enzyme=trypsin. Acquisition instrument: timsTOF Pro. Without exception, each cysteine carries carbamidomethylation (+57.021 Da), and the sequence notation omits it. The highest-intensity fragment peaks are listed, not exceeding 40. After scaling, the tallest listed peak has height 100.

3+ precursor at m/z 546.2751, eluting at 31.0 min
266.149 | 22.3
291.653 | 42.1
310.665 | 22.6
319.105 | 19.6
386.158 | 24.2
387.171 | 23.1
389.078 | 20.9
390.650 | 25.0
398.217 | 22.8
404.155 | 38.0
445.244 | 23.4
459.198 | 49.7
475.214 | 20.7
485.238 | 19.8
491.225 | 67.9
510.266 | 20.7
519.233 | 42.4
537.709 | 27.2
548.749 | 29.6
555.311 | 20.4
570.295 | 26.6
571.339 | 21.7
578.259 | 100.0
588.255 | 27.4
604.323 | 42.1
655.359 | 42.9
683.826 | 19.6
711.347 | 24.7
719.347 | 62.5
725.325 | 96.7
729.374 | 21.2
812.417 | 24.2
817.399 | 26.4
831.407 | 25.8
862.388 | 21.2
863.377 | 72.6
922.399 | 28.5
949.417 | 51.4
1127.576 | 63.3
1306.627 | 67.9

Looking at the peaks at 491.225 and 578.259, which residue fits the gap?
The residue matching the gap of 87.034 is serine (S), residue mass 87.032.

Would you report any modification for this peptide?
No.

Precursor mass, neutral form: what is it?
The value is 1635.803 Da, the product of (m/z − 1.00728) and 3.

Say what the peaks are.
491.225 (y4); 578.259 (y5 +S); 725.325 (y6 +F); 862.388 (y7 +H); 949.417 (y8 +S); 475.214 (y8++); 548.749 (y9++ +F); 1306.627 (y11 +PI); 445.244 (PIFS internal); 459.198 (SHFS internal); 519.233 (FSHF internal); 729.374 (PIFSHF internal)

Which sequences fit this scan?
- TKTPIFSHFSPSCK, probability 0.99

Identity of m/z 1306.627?
m/z 1306.627 is assigned as y11, that is, the last 11 residues (PIFSHFSPSCK), charge 1+.

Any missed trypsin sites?
Missed sites: 1, after K2.

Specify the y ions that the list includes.
y4, y5, y6, y7, y8, y9 and y11.